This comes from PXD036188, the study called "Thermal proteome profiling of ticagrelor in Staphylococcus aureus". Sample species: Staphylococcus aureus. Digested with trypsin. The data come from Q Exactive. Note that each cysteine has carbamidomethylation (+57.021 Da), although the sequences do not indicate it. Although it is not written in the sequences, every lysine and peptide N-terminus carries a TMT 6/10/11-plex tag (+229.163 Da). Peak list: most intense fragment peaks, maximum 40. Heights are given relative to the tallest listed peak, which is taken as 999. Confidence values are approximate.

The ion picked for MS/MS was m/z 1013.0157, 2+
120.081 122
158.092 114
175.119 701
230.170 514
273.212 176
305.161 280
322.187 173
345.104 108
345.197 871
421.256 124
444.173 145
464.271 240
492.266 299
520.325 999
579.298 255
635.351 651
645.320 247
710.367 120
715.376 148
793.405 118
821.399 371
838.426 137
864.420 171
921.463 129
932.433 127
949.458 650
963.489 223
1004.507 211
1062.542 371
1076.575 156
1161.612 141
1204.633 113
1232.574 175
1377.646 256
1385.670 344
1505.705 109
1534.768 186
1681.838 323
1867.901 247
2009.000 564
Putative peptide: DFSNQQIVNDDVVFR
Confidence in the match: secure, 99%
Molecular formula: C86[13C]4H138N23[15N]O29
Monoisotopic mass: 2024.0166 Da
Precursor error: +0.1 ppm
Share of listed intensity explained: 74%
Bonds covered: 12 of 14
Observed mass: 2024.017 Da
Peak identities: 175.119 y1; 322.187 y2; 421.256 y3; 520.325 y4; 635.351 y5; 864.420 y7; 963.489 y8; 1076.575 y9; 1204.633 y10; 345.197 b1; 492.266 b2; 579.298 b3; 821.399 b5; 949.458 b6; 1062.542 b7; 1161.612 b8; 1505.705 b11; 158.092 y1-NH3; 305.161 y2-NH3; 932.433 b6-NH3; 464.271 a2; 793.405 a5; 921.463 a6; 1004.507 p-NH3^2; 345.104 int NDD; 444.173 int VNDD; 120.081 imm. F; 230.170 cleaved tag